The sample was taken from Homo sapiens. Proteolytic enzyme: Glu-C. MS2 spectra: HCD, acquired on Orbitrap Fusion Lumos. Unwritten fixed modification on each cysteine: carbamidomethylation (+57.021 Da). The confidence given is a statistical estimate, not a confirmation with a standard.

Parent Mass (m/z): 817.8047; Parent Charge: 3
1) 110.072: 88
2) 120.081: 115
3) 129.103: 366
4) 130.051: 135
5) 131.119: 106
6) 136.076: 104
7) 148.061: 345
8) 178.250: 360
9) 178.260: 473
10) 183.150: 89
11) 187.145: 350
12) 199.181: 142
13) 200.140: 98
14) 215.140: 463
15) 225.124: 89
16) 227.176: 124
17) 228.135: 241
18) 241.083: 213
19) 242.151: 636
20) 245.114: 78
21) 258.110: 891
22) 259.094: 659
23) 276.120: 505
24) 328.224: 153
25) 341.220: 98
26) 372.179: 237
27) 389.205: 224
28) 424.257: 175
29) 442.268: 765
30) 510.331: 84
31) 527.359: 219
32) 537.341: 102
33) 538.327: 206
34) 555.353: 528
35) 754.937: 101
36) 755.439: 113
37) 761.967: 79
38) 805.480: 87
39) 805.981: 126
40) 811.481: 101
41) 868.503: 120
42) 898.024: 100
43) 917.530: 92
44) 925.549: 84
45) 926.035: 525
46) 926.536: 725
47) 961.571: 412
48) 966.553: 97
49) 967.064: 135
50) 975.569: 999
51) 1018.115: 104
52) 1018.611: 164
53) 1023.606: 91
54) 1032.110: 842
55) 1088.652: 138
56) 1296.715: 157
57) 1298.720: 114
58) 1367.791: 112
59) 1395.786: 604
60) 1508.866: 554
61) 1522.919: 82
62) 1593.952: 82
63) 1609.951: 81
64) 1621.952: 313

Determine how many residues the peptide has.
Its length is 22 residues.

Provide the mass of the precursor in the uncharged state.
Evaluating 3 × (m/z − 1.00728) gives 2450.392 Da.

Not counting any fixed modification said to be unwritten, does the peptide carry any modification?
No, nothing to report.

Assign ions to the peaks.
  130.051 y1-H2O
  148.061 y1
  187.145 a2
  199.181 internal-LL-CO
  200.140 internal-LN-CO
  215.140 b2
  227.176 internal-LL
  228.135 internal-LN
  242.151 internal-IQ
  258.110 y2-H2O
  259.094 y2-NH3
  276.120 y2
  328.224 b3
  341.220 internal-LLN
  372.179 y3-NH3
  389.205 y3
  424.257 b4-H2O
  442.268 b4
  527.359 a5
  537.341 b5-H2O
  538.327 b5-NH3
  555.353 b5
  761.967 b13++
  805.480 b14++
  805.981 b14++ isotope
  917.530 b17-NH3++
  926.035 b17++
  926.536 b17++ isotope
  967.064 b18-NH3++
  975.569 b18++
  1023.606 b19-NH3++
  1032.110 b19++
  1088.652 b20++
  1522.919 b13
  1609.951 b14

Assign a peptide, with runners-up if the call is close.
TLLNIPIKRTMIQSPSGVILQE
Match confidence: 99%

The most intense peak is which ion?
m/z 975.569 is identified as b18++, representing the first 18 residues (TLLNIPIKRTMIQSPSGV), charge 2+.